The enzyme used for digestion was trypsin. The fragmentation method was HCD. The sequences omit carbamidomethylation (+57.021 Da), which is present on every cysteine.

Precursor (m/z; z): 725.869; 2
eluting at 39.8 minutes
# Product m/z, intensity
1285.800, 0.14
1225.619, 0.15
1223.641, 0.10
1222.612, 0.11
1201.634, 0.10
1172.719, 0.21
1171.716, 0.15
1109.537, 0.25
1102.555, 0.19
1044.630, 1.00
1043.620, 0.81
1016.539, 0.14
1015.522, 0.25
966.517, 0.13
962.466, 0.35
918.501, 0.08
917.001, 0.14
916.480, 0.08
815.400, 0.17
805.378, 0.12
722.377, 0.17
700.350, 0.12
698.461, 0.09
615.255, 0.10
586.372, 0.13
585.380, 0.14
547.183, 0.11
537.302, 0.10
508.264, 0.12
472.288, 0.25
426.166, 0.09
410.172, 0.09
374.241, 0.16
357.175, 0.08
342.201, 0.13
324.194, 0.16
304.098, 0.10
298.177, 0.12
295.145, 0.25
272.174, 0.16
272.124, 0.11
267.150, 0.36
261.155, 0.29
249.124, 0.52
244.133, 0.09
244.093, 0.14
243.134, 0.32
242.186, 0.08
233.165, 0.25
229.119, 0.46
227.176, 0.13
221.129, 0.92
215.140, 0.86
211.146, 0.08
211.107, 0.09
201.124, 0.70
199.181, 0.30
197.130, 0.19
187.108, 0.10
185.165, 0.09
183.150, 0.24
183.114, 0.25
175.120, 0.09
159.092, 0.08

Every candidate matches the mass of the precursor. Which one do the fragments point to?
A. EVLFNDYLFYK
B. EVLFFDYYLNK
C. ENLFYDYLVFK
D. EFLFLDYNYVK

B; EVLFFDYYLNK.

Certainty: almost certain, 99%
Marked peaks: 201.124 (a2+), 211.107 (b2-H2O+), 229.119 (b2+), 244.133 (y2-NH3+), 261.155 (y2+), 324.194 (b3-H2O+), 342.201 (b3+), 374.241 (y3+), 410.172 (internal-FFD), 426.166 (internal-FDY), 537.302 (y4+), 815.400 (y6+), 962.466 (y7+), 1109.537 (y8+), 1222.612 (y9+)